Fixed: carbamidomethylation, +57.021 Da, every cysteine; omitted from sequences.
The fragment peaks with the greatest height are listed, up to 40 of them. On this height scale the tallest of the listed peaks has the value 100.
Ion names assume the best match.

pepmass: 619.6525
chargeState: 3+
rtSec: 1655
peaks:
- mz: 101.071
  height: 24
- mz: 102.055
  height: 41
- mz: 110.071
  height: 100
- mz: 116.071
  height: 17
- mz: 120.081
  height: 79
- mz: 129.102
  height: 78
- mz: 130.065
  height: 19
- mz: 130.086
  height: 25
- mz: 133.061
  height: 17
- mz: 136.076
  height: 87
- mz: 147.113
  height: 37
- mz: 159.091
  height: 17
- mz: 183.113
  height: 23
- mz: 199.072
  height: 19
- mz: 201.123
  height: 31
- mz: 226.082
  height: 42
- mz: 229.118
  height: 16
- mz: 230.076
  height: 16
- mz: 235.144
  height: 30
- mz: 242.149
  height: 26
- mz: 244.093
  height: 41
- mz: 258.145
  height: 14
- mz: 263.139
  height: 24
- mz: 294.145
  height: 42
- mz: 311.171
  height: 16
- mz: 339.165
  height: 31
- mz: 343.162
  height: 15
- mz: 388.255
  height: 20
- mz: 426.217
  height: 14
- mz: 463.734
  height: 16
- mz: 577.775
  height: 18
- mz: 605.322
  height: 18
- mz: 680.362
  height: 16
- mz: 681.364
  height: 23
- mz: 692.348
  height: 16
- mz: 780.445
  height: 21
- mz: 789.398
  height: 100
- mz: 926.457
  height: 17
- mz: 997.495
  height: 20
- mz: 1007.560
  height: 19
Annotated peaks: 147.113 (y(1)+) | 692.348 (y(6)+) | 789.398 (y(7)+) | 926.457 (y(8)+) | 463.734 (y(8)++) | 997.495 (y(9)+) | 244.093 (b(2)+) | 129.102 (y(1)-H2O+) | 130.086 (y(1)-NH3+) | 258.145 (y(2)-H2O+) | 226.082 (b(2)-H2O+) | 339.165 (b(3)-H2O+) | 102.055 (a(1)+) | 183.113 (int(SL-H2O)) | 201.123 (int(SL)) | 235.144 (int(YV-CO)) | 242.149 (int(LQ)) | 263.139 (int(YV)) | 101.071 (immonium Q) | 110.071 (immonium H) | 136.076 (immonium Y)
Interpretation: ENLQYVLAHPSESLEK
Assignment confidence: strong, 90%
Mods: none; Calculated monoisotopic mass: 1855.9316 Da; Intensity explained: 66%; Bond coverage: 6 of 15; Measured neutral mass: 1855.936 Da; Order not shown by the fragments: E1-N2, L3-L7, S11-E15

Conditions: The sample under study is from Homo sapiens. Conditions of this sample: strain: EBV-transformed B-lymphoblastoid cell line; material: cells; medium: RPMI with 10% fetal calf serum; extract: HLA-DQ bound peptides, anti-DQ affinity purification and acid elution; method: nano-LC C18, Q Exactive data-dependent acquisition, positive mode. Fragmented using HCD.